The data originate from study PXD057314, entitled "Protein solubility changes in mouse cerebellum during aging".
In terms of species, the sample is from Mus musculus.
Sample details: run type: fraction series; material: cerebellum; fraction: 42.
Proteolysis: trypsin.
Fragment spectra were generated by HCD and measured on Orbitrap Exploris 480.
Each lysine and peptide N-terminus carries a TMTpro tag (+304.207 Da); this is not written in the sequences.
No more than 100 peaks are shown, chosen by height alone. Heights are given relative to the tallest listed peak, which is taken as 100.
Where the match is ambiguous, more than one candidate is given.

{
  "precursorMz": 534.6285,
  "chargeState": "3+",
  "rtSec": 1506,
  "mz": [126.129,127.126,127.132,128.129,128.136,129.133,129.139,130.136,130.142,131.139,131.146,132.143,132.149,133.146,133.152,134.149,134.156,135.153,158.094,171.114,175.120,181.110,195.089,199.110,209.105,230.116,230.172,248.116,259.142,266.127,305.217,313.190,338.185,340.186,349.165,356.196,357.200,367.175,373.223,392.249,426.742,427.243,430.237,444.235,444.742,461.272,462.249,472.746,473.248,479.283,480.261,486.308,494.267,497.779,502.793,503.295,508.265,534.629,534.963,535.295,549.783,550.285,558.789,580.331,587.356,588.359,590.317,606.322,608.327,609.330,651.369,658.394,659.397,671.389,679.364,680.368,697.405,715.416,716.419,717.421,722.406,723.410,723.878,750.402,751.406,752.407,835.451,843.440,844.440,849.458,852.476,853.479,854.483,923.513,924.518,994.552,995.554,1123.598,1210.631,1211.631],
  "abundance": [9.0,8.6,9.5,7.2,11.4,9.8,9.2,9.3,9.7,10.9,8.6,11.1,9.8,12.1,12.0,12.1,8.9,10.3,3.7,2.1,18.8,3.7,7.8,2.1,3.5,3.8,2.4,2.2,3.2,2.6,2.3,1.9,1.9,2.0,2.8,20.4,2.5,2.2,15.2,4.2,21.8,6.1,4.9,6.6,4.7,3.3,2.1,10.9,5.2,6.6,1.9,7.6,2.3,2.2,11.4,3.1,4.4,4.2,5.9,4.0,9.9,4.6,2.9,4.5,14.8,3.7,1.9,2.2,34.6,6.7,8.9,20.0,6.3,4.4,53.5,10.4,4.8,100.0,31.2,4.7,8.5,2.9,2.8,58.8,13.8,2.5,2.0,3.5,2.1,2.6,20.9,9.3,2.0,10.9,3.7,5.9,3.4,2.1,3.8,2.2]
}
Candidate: SSEAAHGATLPTR [99%]
Molecular formula: C61[13C]7H113N19[15N]2O23; Calculated monoisotopic mass: 1600.8494 Da; Mass error: +8.9 ppm; Explained intensity: 93%; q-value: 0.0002; From protein: Spectrin beta chain (Sptbn2, Q68FG2); Species: Mus musculus
What each peak is: [(126.129, "reporter ion"), (127.126, "reporter ion"), (127.132, "reporter ion"), (128.129, "reporter ion"), (128.136, "reporter ion"), (129.133, "reporter ion"), (129.139, "reporter ion"), (130.136, "reporter ion"), (130.142, "reporter ion"), (131.139, "reporter ion"), (131.146, "reporter ion"), (132.143, "reporter ion"), (132.149, "reporter ion"), (133.146, "reporter ion"), (133.152, "reporter ion"), (134.149, "reporter ion"), (134.156, "reporter ion"), (135.153, "reporter ion"), (158.094, "y1-NH3+"), (171.114, "int. PT-CO"), (175.120, "y1+"), (181.110, "int. AH-CO"), (195.089, "int. HG"), (199.110, "int. PT"), (209.105, "int. AH"), (230.116, "int. GAT"), (259.142, "y2-NH3+"), (266.127, "int. AHG"), (305.217, "tag ion"), (356.196, "y3-NH3+"), (357.200, "y3-NH3+ isotope"), (367.175, "int. HGAT"), (373.223, "y3+"), (392.249, "b1+"), (426.742, "y8++"), (427.243, "y8++ isotope"), (444.235, "b6++"), (461.272, "b2-H2O+"), (472.746, "b7++"), (473.248, "b7++ isotope"), (479.283, "b2+"), (486.308, "y4+"), (497.779, "y10++"), (508.265, "b8++"), (534.629, "parent+++"), (534.963, "parent+++ isotope"), (535.295, "parent+++ 2nd isotope"), (549.783, "b9-H2O++"), (550.285, "b9-H2O++ isotope"), (558.789, "b9++"), (580.331, "a3+"), (587.356, "y5+"), (588.359, "y5+ isotope"), (590.317, "b3-H2O+"), (606.322, "b10-H2O++"), (608.327, "b3+"), (609.330, "b3+ isotope"), (651.369, "a4+"), (658.394, "y6+"), (659.397, "y6+ isotope"), (679.364, "b4+"), (680.368, "b4+ isotope"), (697.405, "y7-H2O+"), (715.416, "y7+"), (716.419, "y7+ isotope"), (717.421, "y7+ 2nd isotope"), (722.406, "a5+"), (723.410, "a5+ isotope"), (750.402, "b5+"), (751.406, "b5+ isotope"), (752.407, "b5+ 2nd isotope"), (835.451, "y8-NH3+"), (852.476, "y8+"), (853.479, "y8+ isotope"), (854.483, "y8+ 2nd isotope"), (923.513, "y9+"), (924.518, "y9+ isotope"), (994.552, "y10+"), (995.554, "y10+ isotope"), (1123.598, "y11+"), (1210.631, "y12+"), (1211.631, "y12+ isotope")]